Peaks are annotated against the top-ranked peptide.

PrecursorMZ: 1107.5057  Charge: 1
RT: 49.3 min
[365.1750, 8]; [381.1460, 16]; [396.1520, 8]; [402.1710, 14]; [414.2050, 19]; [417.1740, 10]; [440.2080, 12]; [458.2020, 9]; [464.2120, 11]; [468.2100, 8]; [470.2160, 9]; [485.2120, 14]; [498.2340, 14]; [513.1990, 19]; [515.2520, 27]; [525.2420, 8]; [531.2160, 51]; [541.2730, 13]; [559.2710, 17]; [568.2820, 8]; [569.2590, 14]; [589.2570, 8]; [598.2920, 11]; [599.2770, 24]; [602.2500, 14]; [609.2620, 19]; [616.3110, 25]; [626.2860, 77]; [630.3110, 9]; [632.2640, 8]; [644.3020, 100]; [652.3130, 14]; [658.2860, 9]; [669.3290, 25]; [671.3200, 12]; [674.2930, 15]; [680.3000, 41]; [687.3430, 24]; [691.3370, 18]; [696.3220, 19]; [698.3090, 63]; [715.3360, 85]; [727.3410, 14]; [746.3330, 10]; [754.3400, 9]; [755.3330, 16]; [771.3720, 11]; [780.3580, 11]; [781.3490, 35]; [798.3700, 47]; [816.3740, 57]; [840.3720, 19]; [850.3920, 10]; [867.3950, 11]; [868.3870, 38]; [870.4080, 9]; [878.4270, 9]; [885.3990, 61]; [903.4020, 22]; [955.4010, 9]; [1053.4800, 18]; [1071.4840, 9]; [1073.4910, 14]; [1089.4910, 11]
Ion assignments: 464.2120 = y(4), 691.3370 = y(6), 417.1740 = b(3), 531.2160 = b(4), 644.3020 = b(5), 715.3360 = b(6), 816.3740 = b(7), 513.1990 = b(4)-H2O, 626.2860 = b(5)-H2O, 698.3090 = b(6)-NH3, 798.3700 = b(7)-H2O, 885.3990 = b(8)-H2O, 616.3110 = a(5), 687.3430 = a(6), 1089.4910 = prec-H2O, 402.1710 = TWN internal, 414.2050 = WNL internal, 515.2520 = TWNL internal
Peptide matches:
  ETWNLATSW, 99%
Modifications: none
Calculated mass: 1106.5033 Da
Precursor error: -4.4 ppm
Intensity explained: 52%
Backbone bonds with an ion: 5 of 8
Neutral mass: 1106.498 Da
Residues whose order the peaks leave open: E1-W3, S8-W9

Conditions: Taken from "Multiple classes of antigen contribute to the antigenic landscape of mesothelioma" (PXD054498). The sample analysed here came from Homo sapiens. Measurement was carried out with no protease digestion. Mass spectrometer: Bruker Daltonics timsTOF series.